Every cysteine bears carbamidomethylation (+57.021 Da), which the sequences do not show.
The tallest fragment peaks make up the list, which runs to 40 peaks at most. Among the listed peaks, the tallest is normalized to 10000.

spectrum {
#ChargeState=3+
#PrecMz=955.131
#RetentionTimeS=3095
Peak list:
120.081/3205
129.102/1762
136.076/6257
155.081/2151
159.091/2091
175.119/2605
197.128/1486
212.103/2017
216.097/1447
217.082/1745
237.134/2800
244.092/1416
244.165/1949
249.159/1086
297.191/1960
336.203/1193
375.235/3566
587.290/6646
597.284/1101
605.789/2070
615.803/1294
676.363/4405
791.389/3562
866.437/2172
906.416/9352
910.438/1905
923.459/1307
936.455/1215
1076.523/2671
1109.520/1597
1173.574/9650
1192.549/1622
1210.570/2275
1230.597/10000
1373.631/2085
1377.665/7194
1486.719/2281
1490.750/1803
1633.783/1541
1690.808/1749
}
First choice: VHVSISNEGADTYLFGPGIDDSVDLSR
How sure: 99%
Mods: none; Chemical formula: C124H191N33O45; Theoretical neutral mass: 2862.3672 Da; Backbone bonds with an ion: 16 of 26; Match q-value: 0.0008; Order not shown by the fragments: V1-H2, S4-E8, A10-D11, G18-I19, S22-D24, L25-S26
Identified fragments: 1230.597 [y12], 1173.574 [y11], 906.416 [y8], 1377.665 [y13], 587.290 [y11²⁺], 136.076 [Imm-Y], 676.363 [y6], 375.235 [y3], 791.389 [y7], 120.081 [Imm-F], 237.134 [b2], 1076.523 [y10], 175.119 [y1], 1486.719 [b14], 1210.570 [b12], 866.437 [b8], 155.081 [internal GP], 1373.631 [b13], 605.789 [b12²⁺], 212.103 [internal GPG], 1490.750 [y14], 1690.808 [b16], 217.082 [internal DT], 1192.549 [b12-H2O], 1109.520 [b11], 1633.783 [b15], 216.097 [internal NE-CO], 244.092 [internal NE], 923.459 [b9], 615.803 [y12²⁺], 336.203 [b3]

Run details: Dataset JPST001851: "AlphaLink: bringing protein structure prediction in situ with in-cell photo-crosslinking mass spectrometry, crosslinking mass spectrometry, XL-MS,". The sample was taken from Escherichia coli. Experimental condition: run type: fraction series; strain: K12; material: cells; treatment: photo-leucine labelling and in-cell UV crosslinking; dose: 0.75 mM photo-leucine; time: 22 h growth; medium: M9 minimal medium with 0.2% glucose; extract: membrane fraction, crosslinked peptides enriched by SCX and SEC; fraction: SCX20_SEC6. The protein sample was treated with trypsin for digestion. Instrument = Orbitrap Fusion Lumos.